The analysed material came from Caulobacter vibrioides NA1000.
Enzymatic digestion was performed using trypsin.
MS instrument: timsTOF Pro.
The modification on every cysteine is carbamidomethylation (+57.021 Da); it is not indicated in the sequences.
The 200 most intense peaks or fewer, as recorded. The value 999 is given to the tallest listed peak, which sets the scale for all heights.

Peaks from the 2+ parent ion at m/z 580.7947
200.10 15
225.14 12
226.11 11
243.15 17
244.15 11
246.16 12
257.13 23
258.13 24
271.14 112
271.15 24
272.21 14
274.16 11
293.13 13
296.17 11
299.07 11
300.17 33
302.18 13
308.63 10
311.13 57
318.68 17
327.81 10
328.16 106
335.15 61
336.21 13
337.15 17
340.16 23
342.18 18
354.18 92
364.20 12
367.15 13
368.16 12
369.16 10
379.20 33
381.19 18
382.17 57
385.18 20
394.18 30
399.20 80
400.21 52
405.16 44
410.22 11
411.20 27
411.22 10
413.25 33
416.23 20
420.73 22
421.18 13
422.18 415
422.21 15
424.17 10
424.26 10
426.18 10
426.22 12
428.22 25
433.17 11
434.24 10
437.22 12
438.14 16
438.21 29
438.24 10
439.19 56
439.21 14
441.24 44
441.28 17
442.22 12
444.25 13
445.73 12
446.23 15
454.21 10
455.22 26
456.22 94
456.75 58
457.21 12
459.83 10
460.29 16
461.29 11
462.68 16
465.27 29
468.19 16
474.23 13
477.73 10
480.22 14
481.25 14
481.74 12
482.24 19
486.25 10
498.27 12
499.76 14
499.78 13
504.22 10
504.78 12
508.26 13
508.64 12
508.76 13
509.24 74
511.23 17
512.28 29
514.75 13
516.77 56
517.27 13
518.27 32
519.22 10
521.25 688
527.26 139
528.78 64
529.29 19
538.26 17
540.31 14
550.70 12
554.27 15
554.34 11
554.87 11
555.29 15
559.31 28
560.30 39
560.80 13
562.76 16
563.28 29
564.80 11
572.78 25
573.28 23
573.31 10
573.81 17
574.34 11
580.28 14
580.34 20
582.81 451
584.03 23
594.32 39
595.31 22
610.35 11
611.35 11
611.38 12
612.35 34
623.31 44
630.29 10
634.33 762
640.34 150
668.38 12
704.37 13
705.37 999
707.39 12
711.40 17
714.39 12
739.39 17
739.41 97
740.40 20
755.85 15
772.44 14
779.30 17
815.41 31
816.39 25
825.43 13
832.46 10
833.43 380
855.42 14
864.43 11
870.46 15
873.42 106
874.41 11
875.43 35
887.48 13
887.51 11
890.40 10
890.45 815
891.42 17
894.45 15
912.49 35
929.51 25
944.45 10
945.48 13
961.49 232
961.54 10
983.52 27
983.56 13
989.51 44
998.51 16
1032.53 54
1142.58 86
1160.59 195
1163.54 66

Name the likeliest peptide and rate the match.
GAAAGQAIVSCR
Conf.: 99%

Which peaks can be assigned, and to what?
m/z 200.10: b3
m/z 257.13: internal AGQ
m/z 271.14: b4
m/z 300.17: a5
m/z 328.16: b5
m/z 335.15: y2
m/z 405.16: y3-NH3
m/z 422.18: y3
m/z 438.21: b6-H2O
m/z 439.19: b6-NH3
m/z 439.21: b6-H2O M+1
m/z 445.73: y8²⁺
m/z 456.22: b6
m/z 481.25: y9²⁺
m/z 504.22: y4-NH3
m/z 516.77: y10²⁺
m/z 521.25: y4
m/z 527.26: b7
m/z 623.31: b8-NH3
m/z 634.33: y5
m/z 640.34: b8
m/z 705.37: y6
m/z 739.41: b9
m/z 815.41: y7-H2O
m/z 833.43: y7
m/z 873.42: y8-NH3
m/z 890.45: y8
m/z 944.45: y9-NH3
m/z 961.49: y9
m/z 1032.53: y10
m/z 1160.59: p

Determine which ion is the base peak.
m/z 705.37 corresponds to y6, i.e. the last 6 residues (AIVSCR), charge 1+.

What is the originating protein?
Holdfast attachment protein (hfaE, A0A0H3C9U6), residues 237 to 248.